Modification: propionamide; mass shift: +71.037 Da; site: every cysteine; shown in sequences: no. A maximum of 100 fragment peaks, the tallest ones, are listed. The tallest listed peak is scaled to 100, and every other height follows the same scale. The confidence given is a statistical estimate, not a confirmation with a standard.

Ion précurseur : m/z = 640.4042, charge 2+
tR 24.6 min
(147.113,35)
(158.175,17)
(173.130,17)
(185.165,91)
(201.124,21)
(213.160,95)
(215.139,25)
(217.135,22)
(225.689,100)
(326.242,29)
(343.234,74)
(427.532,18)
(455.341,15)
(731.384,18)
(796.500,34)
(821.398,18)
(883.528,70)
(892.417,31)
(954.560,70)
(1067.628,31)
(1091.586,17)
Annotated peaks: b2 213.16, a2 185.17, y3 343.23, y10 954.56, y9 883.53, y1 147.11, y8 796.50, y11 1067.63, b3 326.24, int. TV 201.12, int. TV-CO 173.13
Best match: VLIASGVPTVPVK
Conf.: high, 99%
PTMs: none
Molecular formula: C60H106N14O16
Calculated monoisotopic mass: 1278.7911 Da
Cleavages seen: 6 of 12
From protein: E3 ubiquitin-protein ligase DTX4 (Dtx4, Q6PDK8)
Residues: 304-316
Species: Mus musculus

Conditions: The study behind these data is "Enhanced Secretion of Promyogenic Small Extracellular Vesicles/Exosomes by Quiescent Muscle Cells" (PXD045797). The sample was sourced from Mus musculus. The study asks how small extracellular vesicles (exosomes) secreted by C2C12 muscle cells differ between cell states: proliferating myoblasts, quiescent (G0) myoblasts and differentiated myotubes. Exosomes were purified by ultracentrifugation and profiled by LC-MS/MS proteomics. Sample conditions: strain: C2C12A2 myoblast subclone; material: small extracellular vesicles (exosomes) from culture supernatant; extract: ultracentrifugation exosome pellet, SDS-PAGE in-gel trypsin digest. The peptides come from proteins digested with trypsin. Note that the data were acquired on Orbitrap Exploris 240 with HCD fragmentation.